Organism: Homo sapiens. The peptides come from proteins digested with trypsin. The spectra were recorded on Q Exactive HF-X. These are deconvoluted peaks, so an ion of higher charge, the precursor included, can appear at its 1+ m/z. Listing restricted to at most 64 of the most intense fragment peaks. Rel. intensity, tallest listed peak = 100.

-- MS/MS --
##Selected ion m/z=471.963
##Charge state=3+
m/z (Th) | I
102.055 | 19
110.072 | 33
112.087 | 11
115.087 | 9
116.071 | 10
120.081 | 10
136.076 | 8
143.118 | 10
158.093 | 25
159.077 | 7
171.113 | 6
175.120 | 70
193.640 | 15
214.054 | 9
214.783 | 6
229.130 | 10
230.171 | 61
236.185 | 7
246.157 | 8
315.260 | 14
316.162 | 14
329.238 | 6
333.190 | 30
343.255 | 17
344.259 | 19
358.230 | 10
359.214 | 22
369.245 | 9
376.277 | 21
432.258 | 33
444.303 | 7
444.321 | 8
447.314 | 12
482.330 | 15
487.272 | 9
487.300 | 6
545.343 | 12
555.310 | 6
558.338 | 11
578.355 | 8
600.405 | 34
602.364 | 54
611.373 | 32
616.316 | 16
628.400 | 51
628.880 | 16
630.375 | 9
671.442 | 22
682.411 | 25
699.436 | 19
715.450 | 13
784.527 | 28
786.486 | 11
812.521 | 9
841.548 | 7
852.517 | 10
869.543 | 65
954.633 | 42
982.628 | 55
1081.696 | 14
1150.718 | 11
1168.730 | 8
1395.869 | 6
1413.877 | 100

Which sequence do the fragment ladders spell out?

At charge 3+, a precursor m/z of 471.963 gives a neutral mass of 1412.867 Da.

y ladder from the C-terminus, baseline water + proton = 19.018:
y1 175.120: +156.102 = R
y2 246.157: +71.037 = A
y3 333.190: +87.033 = S
y4 432.258: +99.068 = V
y5 545.343: +113.085 = L/I
y6 602.364: +57.021 = G
y7 715.450: +113.086 = L/I
y8 786.486: +71.036 = A
Difference between MH+ and the last y ion: 627.39 = an unassigned stretch

Reading from the N-terminal end, the b series starts at a proton (1.007):
b ion 628.400: +627.393 = an unassigned stretch
b ion 699.436: +71.036 = A
b ion 812.521: +113.085 = L/I
b ion 869.543: +57.022 = G
b ion 982.628: +113.085 = L/I
b ion 1081.696: +99.068 = V
b ion 1168.730: +87.034 = S
Interval from the last b ion to the full peptide (MH+ less H2O): 227.13 = perhaps A + R, or L/I + N, or Q + V (order unknown)

What the steps support is [627.393 Da]ALGLVSAR; they leave the rest open. L stands for leucine or isoleucine, which have the same mass.

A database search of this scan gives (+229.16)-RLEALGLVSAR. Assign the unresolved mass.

(+229.16)-RLE accounts for the 627.393 gap (calc. 627.391).
Peptide mass: 1412.867 Da (calculated).

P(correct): 0.99
Assigned peaks:
m/z 102.055: immonium E
m/z 112.087: immonium R-NH3
m/z 143.118: internal LG-CO
m/z 158.093: y1-NH3
m/z 159.077: internal SA
m/z 171.113: internal LG
m/z 175.120: y1
m/z 193.640: b1++
m/z 229.130: y2-NH3
m/z 230.171: whole tag
m/z 246.157: y2
m/z 316.162: y3-NH3
m/z 333.190: y3
m/z 358.230: y7++
m/z 432.258: y4
m/z 482.330: b2-NH3
m/z 545.343: y5
m/z 600.405: a3
m/z 602.364: y6
m/z 611.373: b3-NH3
m/z 628.400: b3
m/z 671.442: a4
m/z 682.411: b4-NH3
m/z 699.436: b4
m/z 715.450: y7
m/z 784.527: a5
m/z 786.486: y8
m/z 812.521: b5
m/z 841.548: a6
m/z 852.517: b6-NH3
m/z 869.543: b6
m/z 954.633: a7
m/z 982.628: b7
m/z 1081.696: b8
m/z 1150.718: b9-H2O
m/z 1168.730: b9
m/z 1413.877: precursor